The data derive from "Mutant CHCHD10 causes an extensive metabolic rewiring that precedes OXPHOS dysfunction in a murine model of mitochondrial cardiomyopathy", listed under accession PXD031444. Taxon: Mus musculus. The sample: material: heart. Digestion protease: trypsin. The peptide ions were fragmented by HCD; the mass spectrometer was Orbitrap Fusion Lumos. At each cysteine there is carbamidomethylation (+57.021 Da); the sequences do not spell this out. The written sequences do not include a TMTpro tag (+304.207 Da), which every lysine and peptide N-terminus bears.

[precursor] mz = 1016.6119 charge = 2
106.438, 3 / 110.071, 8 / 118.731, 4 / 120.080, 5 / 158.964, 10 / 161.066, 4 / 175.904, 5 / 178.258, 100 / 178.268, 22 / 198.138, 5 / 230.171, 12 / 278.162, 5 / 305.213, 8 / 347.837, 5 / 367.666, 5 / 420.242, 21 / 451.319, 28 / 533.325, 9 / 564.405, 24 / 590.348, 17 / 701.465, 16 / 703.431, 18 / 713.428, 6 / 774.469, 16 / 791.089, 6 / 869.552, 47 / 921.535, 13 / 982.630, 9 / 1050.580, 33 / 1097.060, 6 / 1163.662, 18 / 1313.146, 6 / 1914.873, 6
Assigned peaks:
immonium H 110.071
immonium F 120.080
whole tag 305.213
b1 420.242
y1 451.319
b2 533.325
y2 564.405
b3 590.348
y3 701.465
b4 703.431
y10-NH3++ 713.428
b5 774.469
y5 869.552
b6 921.535
y6 982.630
b7 1050.580
b8 1163.662
Sequences that fit:
#1 DLGLAFEIPAHIK (0.99)
Mods: only the fixed ones
Molecular formula: C83[13C]14H156N18[15N]4O24
Calculated monoisotopic mass: 2031.2014 Da
Precursor mass error: +3.9 ppm
Intensity explained: 59%
Bond coverage: 11 of 12
Protein: ATP-dependent RNA helicase DDX1 (Ddx1, Q91VR5)
Protein positions: 211-223
Neutral mass: 2031.209 Da